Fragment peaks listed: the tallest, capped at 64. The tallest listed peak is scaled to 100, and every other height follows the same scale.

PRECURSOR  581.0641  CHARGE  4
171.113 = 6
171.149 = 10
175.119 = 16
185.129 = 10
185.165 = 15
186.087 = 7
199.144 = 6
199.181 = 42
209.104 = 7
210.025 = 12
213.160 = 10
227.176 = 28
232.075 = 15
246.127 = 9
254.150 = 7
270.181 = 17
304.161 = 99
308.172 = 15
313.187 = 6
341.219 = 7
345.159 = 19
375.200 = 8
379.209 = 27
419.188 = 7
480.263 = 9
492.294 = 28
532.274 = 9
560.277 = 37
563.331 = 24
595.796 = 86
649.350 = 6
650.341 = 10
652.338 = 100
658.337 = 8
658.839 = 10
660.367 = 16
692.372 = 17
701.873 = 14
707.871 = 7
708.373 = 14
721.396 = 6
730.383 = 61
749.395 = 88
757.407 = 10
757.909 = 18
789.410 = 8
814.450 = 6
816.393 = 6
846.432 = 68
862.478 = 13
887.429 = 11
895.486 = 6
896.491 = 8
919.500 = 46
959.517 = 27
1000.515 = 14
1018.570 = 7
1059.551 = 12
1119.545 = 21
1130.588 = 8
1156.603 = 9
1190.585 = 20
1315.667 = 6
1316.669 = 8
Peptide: VAHALAEGLGVIAC[+57.0215]IGEKLDER, 99%
Elemental formula: C100H169N29O32S; Calculated mass: 2320.2209 Da; Precursor mass error: +2.7 ppm; Explained intensity: 78%; Bond coverage: 20 of 21; From protein: Triosephosphate isomerase (TPI1, P60174); Location: 114-135; Residues whose order the peaks leave open: V1-A2
Peak annotations: 652.338 = y11 2+; 304.161 = y2; 749.395 = b8; 595.796 = y10 2+; 846.432 = y7; 730.383 = y13 2+; 919.500 = b10; 560.277 = y9 2+; 492.294 = b5; 379.209 = b4; 959.517 = y8; 563.331 = b6; 1119.545 = y9; 1190.585 = y10; 345.159 = int(IAC[+57.0215]); 757.909 = b16-H2O 2+; 692.372 = b7; 270.181 = int(LGV); 660.367 = y5; 175.119 = y1; 232.075 = int(AC[+57.0215]); 308.172 = b3; 185.165 = int(VI-CO); 701.873 = y12 2+; 862.478 = b9; 213.160 = int(VI); 185.129 = int(AL); 480.263 = y8 2+; 532.274 = y4; 375.200 = b8 2+; 789.410 = y6; 209.104 = int(AH); 1018.570 = b11; 341.219 = int(GVIA); 419.188 = y3; 721.396 = a8; 171.113 = b2; 895.486 = b18 2+

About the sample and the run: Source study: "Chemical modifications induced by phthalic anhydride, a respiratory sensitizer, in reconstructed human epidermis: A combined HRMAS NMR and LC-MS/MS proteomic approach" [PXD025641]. In terms of species, the sample is from Homo sapiens. Proteins precipitated with ammonium acetate in methanol, reduced with DTT, alkylated with iodoacetamide, trypsin digested; C18 nanoLC (160 min gradient), Orbitrap with HCD fragmentation, data-dependent MS/MS. Sample details: material: reconstructed human epidermis. Proteolysis: trypsin. The experiment used Q Exactive HF as its mass spectrometer.